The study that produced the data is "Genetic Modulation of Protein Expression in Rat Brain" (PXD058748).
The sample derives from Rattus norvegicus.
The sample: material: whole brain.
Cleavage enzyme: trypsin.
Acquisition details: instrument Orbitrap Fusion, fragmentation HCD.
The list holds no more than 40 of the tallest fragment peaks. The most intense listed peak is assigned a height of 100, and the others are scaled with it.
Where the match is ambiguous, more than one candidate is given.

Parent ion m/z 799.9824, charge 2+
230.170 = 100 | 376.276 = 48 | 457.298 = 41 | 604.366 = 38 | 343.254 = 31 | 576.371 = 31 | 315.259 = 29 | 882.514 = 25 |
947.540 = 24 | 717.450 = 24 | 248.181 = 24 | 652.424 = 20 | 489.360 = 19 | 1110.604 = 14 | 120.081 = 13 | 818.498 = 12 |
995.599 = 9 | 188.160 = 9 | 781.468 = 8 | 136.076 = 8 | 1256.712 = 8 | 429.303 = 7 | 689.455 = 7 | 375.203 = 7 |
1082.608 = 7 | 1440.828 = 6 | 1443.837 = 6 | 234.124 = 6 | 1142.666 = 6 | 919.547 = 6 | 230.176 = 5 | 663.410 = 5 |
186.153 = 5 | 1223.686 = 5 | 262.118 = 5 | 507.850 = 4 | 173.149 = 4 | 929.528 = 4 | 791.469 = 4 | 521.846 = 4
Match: (tmt)-LNFITEYIK(tmt)
ID confidence: 0.99
Competing matches: none in contention
Theoretical neutral mass: 1597.9485 Da; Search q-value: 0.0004; Species: Rattus norvegicus; Neutral mass: 1597.950 Da; Stretches of unproven order: none
Explained peaks: 376.276 is y1, 489.360 is y2, 652.424 is y3, 781.468 is y4, 882.514 is y5, 995.599 is y6, 1142.666 is y7, 1256.712 is y8, 343.254 is b1, 457.298 is b2, 604.366 is b3, 717.450 is b4, 818.498 is b5, 947.540 is b6, 1110.604 is b7, 1223.686 is b8, 929.528 is b6-H2O, 315.259 is a1, 429.303 is a2, 576.371 is a3, 689.455 is a4, 919.547 is a6, 1082.608 is a7, 791.469 is prec-NH3++, 234.124 is internal NF-CO, 262.118 is internal NF, 375.203 is internal NFI, 120.081 is F immonium, 136.076 is Y immonium, 230.170 is intact tag